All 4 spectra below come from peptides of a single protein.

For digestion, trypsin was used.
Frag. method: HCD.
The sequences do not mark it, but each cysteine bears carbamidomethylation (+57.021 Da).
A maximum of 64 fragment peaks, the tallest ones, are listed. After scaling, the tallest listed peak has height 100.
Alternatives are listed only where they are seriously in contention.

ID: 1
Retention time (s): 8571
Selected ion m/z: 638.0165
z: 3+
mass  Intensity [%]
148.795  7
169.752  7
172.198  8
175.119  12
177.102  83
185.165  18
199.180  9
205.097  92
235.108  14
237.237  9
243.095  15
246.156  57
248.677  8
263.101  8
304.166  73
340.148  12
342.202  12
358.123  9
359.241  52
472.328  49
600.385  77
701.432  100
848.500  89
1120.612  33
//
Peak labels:
- 175.119: y1 +R
- 246.156: y2 +A
- 359.241: y3 +I
- 472.328: y4 +L
- 600.385: y5 +Q
- 701.432: y6 +T
- 848.500: y7 +F
- 1120.612: y10 +GSQ
- 205.097: b2 +GF
- 304.166: b3 +V
- 177.102: a2
- 235.108: internal-DF-CO
- 263.101: internal-DF
- 342.202: internal-ILD
Ranking:
#1 GFVILDFGSQFTQLIAR (prob. 99%)

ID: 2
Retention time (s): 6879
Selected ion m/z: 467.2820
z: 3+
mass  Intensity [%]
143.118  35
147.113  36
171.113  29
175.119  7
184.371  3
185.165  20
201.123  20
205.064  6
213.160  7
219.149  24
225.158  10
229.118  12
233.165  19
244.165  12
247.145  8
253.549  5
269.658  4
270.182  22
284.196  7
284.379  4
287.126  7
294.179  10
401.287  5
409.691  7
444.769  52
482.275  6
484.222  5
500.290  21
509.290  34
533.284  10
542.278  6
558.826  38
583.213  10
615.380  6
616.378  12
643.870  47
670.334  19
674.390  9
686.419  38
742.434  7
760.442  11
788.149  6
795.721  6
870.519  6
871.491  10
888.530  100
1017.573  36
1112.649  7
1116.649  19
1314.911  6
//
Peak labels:
- 147.113: y1 +K
- 294.179: y2 +F
- 888.530: y7
- 444.769: y7++
- 1017.573: y8 +E
- 509.290: y8++
- 1116.649: y9 +V
- 558.826: y9++
- 643.870: y11++ +GL
- 171.113: b2 +LG
- 284.196: b3 +L
- 870.519: y7-H2O
- 500.290: y8-H2O++
- 143.118: a2
- 185.165: internal-LV-CO
- 201.123: internal-VE-CO
- 213.160: internal-LV
- 229.118: internal-VE
- 270.182: internal-GLV
- 482.275: internal-EPVR
Ranking:
#1 LGLVEPVRELFK (prob. 99%)

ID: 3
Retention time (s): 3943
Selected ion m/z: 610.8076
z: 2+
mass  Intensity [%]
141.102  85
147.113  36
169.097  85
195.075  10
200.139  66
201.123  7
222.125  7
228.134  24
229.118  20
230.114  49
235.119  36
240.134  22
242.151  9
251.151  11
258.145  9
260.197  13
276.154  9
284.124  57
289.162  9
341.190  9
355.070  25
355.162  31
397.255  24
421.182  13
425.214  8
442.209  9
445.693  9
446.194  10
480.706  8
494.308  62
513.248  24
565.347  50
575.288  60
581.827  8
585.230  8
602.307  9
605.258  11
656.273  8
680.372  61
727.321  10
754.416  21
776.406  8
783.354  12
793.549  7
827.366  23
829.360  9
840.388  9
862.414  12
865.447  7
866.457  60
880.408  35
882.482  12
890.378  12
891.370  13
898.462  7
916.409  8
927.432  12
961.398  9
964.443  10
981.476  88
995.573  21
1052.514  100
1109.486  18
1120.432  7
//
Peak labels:
- 147.113: y1 +K
- 260.197: y2 +I
- 397.255: y3 +H
- 494.308: y4 +P
- 565.347: y5 +A
- 680.372: y6 +D
- 866.457: y7 +W
- 981.476: y8 +D
- 1052.514: y9 +A
- 575.288: y10++ +P
- 169.097: b2 +AP
- 240.134: b3 +A
- 355.162: b4 +D
- 656.273: b6 +WD
- 425.214: y7-NH3++
- 964.443: y8-NH3
- 222.125: b3-H2O
- 141.102: a2
- 235.119: internal-PH
- 251.151: internal-HI
- 284.124: internal-PAD
- 421.182: internal-DAPH
- 585.230: internal-PADWD
Ranking:
#1 APADWDAPHIK (prob. 99%)

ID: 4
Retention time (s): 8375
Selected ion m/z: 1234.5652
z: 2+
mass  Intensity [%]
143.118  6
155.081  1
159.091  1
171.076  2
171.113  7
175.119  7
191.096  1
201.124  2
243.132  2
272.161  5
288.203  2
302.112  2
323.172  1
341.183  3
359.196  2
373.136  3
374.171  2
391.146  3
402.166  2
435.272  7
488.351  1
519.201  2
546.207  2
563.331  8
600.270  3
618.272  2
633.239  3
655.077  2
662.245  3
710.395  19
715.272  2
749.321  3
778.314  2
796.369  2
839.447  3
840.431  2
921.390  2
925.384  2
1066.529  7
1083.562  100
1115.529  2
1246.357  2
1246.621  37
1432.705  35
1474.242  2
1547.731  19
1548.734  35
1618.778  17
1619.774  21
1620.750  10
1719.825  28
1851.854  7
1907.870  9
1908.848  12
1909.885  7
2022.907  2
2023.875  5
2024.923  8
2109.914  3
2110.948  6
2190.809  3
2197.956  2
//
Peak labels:
- 175.119: y1 +R
- 288.203: y2 +L
- 435.272: y3 +F
- 563.331: y4 +Q
- 710.395: y5 +F
- 839.447: y6 +E
- 1083.562: y8 +PF
- 1246.621: y9 +Y
- 1432.705: y10 +W
- 1547.731: y11 +D
- 1618.778: y12 +A
- 1719.825: y13 +T
- 1907.870: y15 +GM
- 2022.907: y16 +D
- 2109.914: y17 +S
- 171.113: b2 +AV
- 272.161: b3 +T
- 359.196: b4 +S
- 618.272: b7 +SDG
- 749.321: b8 +M
- 921.390: b10 +TA
- 1066.529: y8-NH3
- 341.183: b4-H2O
- 600.270: b7-H2O
- 143.118: a2
- 201.124: internal-VT
- 302.112: internal-DW
- 374.171: internal-PFE
- 391.146: internal-TSSD
- 796.369: internal-PFEFQF
- 159.091: imm. W
- 1548.734: y11 13C
- 1619.774: y12 13C
Ranking:
#1 AVTSSDGMTADWYPFEFQFLR (prob. 99%)

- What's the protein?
  GMP synthase [glutamine-hydrolyzing] (guaA, Q6MLD2, Bdellovibrio bacteriovorus).

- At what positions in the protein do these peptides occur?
  GFVILDFGSQFTQLIAR (3-19), APADWDAPHIK (185-195), LGLVEPVRELFK (351-362), AVTSSDGMTADWYPFEFQFLR (455-475).

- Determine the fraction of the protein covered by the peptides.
  Together they cover 61 out of 506 residues (12%).